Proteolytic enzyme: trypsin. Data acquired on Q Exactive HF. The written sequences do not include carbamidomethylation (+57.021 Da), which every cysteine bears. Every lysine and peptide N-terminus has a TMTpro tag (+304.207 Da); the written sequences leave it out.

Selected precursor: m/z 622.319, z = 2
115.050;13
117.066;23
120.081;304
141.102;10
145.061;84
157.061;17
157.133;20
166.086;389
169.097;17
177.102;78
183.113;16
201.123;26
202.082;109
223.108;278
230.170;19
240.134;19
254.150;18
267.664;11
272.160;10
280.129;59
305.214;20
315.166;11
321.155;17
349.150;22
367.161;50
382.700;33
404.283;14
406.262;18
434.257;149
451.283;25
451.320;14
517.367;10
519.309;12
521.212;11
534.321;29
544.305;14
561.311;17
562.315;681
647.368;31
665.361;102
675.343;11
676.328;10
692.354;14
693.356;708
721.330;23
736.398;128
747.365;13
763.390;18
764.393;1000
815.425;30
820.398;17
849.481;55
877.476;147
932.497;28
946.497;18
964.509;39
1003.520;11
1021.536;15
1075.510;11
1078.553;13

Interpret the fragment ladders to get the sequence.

The precursor at m/z 622.319, charge 2+, has a neutral mass of 1242.623 Da.

Take water plus a proton (19.018) as the start and read the y series from the C-terminus:
y1 166.086: +147.068 = F
y2 223.108: +57.022 = G
y3 280.129: +57.021 = G
y4 367.161: +87.032 = S
Subtract the last y ion from the whole peptide (MH+): 876.47 = a gap (residues unknown)

The b ions, taken from the N-terminus, build up from a proton (1.007):
b1 434.257: +433.250 = E with the terminal +304.21
b2 562.315: +128.058 = Q
b3 693.356: +131.041 = M
b4 764.393: +71.037 = A
b5 877.476: +113.083 = L/I
b6 964.509: +87.033 = S
b7 1021.536: +57.027 = G
b8 1078.553: +57.017 = G
(MH+ - H2O) less the final b ion: 147.07 = F

The match is EQMAISGGF (calculated mass 1242.624 Da). Note that the steps do not separate L from I.

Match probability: 99%
Annotated peaks: int(GG) at 115.050, int(SG-CO) at 117.066, immonium F at 120.081, int(SG) at 145.061, y1 at 166.086, int(IS-H2O) at 183.113, int(IS) at 201.123, int(SGG) at 202.082, y2 at 223.108, int(AIS-H2O) at 254.150, int(AIS) at 272.160, y3 at 280.129, cleaved tag at 305.214, int(ISGG) at 315.166, y4-H2O at 349.150, y4 at 367.161, a1 at 406.262, b1 at 434.257, a2 at 534.321, b2-H2O at 544.305, b2 at 562.315, a3 at 665.361, b3-H2O at 675.343, b3-NH3 at 676.328, b3 at 693.356, a4 at 736.398, b4-NH3 at 747.365, b4 at 764.393, a5 at 849.481, b5 at 877.476, b6-H2O at 946.497, b6 at 964.509, b7-H2O at 1003.520, b7 at 1021.536, b8 at 1078.553